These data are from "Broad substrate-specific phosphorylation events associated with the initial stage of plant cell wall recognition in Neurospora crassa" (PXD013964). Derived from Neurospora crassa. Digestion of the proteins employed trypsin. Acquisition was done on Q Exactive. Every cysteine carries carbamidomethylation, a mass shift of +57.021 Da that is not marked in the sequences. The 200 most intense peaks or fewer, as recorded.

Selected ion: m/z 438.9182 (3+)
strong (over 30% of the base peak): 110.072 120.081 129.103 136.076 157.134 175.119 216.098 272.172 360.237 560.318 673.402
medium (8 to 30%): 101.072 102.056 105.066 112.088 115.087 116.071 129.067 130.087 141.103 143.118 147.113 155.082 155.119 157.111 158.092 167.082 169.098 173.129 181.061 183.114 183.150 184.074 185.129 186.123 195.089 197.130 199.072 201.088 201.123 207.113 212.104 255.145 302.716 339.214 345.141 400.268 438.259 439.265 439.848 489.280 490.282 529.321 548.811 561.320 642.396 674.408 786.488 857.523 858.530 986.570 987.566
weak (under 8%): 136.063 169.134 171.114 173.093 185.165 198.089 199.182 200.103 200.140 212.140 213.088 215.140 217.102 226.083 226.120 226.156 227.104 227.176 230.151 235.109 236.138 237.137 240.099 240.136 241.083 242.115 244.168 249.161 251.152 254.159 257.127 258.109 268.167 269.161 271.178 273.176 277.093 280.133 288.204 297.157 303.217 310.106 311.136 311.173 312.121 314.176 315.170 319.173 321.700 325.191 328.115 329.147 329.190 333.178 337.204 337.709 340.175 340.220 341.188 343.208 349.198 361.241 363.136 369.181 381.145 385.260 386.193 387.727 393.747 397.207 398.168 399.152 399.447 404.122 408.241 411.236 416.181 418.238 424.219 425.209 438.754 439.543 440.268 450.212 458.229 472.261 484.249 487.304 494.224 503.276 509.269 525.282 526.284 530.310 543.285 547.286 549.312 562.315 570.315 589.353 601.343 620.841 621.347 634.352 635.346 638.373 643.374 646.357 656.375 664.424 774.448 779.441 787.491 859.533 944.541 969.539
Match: ISQEALLAEGKR 0.99
Molecular formula: C56H99N17O19
Calculated monoisotopic mass: 1313.7303 Da
Precursor mass error: +1.9 ppm
Intensity explained: 35%
Backbone bonds with an ion: 9 of 11
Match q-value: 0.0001
Organism: Neurospora crassa
Observed mass: 1313.733 Da
Stretches of unproven order: I1-S2, G10-K11
Peak labels: 175.119 -> y1 | 360.237 -> y3 | 489.280 -> y4 | 560.318 -> y5 | 673.402 -> y6 | 337.204 -> y6^2 | 786.488 -> y7 | 393.747 -> y7^2 | 857.523 -> y8 | 986.570 -> y9 | 201.123 -> b2 | 458.229 -> b4 | 158.092 -> y1-17 | 343.208 -> y3-17 | 236.138 -> y4-18^2 | 543.285 -> y5-17 | 656.375 -> y6-17 | 969.539 -> y9-17 | 548.811 -> y10-18^2 | 183.114 -> b2-18 | 311.173 -> b3-18 | 173.129 -> a2 | 240.099 -> AEG-18 internal | 258.109 -> AEG internal | 297.157 -> EGK-18 internal | 311.136 -> QEA-18 internal | 315.170 -> EGK internal | 329.147 -> QEA internal | 345.141 -> SQE internal | 416.181 -> SQEA internal | 101.072 -> Imm-Q | 102.056 -> Imm-E | 112.088 -> Imm-R-17 | 337.709 -> y6^2+i | 361.241 -> y3+i | 490.282 -> y4+i | 549.312 -> y10-18^2+i | 561.320 -> y5+i | 674.408 -> y6+i | 787.491 -> y7+i | 858.530 -> y8+i | 859.533 -> y8+2i | 987.566 -> y9+i